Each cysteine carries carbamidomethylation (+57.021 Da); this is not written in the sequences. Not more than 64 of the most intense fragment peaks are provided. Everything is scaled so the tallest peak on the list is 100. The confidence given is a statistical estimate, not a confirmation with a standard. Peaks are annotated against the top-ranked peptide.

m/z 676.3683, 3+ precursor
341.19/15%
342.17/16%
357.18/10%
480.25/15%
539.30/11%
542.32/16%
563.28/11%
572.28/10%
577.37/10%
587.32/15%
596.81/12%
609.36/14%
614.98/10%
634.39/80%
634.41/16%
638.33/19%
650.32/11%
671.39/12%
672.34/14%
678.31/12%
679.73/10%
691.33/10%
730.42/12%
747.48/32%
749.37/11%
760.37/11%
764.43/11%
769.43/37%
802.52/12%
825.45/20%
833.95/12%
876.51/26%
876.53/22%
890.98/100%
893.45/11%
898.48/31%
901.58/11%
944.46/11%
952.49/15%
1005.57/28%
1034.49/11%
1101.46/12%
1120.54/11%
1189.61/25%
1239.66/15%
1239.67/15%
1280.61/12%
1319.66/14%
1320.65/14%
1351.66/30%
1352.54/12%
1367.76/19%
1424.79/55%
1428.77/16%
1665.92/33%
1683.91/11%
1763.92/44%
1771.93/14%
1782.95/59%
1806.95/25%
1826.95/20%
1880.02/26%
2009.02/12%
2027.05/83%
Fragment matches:
- y5, 577.37
- y6 +G, 634.39
- y7 +I, 747.48
- y8 +E, 876.53
- y9 +E, 1005.57
- y11 +AY, 1239.67
- y12 +K, 1367.76
- y13 +G, 1424.79
- y14++ +I, 769.43
- y15++ +E, 833.95
- y16++ +N, 890.98
- y17 +V, 1880.02
- b11, 1280.61
- y15-NH3++, 825.45
- y16-NH3, 1763.92
- internal NEI, 357.18
Assignment: FVNEIGKAYEEIGFVALK, probability 0.99
Modifications: none
Theoretical neutral mass: 2026.0775 Da
Intensity explained: 39%
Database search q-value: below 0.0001

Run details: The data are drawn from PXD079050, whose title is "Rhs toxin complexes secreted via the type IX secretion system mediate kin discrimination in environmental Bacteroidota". organism=Chryseobacterium nematophagum. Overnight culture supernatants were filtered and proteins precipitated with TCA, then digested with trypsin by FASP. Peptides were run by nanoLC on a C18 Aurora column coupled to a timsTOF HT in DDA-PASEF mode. Recorded for this sample: material: culture supernatant (secreted proteins); time: overnight culture; extract: TCA precipitation. Cleaved with trypsin. The data come from timsTOF HT.